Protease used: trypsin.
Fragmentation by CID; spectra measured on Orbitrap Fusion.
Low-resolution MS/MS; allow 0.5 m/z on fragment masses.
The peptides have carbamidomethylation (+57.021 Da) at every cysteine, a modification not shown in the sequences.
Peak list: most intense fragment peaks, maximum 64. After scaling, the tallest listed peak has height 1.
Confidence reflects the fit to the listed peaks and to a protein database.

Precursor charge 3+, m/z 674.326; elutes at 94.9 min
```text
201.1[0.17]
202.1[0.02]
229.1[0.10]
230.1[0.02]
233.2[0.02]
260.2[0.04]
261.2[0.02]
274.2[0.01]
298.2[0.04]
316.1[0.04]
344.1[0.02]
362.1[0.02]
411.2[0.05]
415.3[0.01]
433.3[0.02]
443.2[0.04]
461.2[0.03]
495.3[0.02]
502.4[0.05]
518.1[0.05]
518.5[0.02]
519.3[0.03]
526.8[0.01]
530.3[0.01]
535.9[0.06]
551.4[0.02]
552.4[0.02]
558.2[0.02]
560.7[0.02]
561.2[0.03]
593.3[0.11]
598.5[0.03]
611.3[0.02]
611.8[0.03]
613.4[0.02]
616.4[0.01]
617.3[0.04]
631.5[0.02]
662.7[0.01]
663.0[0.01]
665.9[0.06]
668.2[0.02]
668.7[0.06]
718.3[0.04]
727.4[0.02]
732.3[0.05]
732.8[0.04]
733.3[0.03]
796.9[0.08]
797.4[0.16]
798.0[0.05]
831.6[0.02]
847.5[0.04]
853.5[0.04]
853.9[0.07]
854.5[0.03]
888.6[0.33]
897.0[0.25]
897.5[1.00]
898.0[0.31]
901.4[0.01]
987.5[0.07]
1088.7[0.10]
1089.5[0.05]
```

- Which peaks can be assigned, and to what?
  518.1,y4
617.3,y5 +V
560.7,y9 2+
611.3,y10 2+ +T
732.3,y12 2+ +EL
796.9,y13 2+ +E
853.5,y14 2+ +L
897.0,y15 2+ +S
229.1,b2 +DI
316.1,b3 +S
727.4,y6-H2O
298.2,b3-H2O
411.2,b4-H2O
201.1,a2

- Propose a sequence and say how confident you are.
  DISLEELTMEDKVDEVR (confidence 99%)

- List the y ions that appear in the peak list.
  y4, y5, y9, y10, y12, y13, y14 and y15.

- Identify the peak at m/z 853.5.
  The signal at m/z 853.5 is annotated y14 2+: the last 14 residues (LEELTMEDKVDEVR), charge 2+.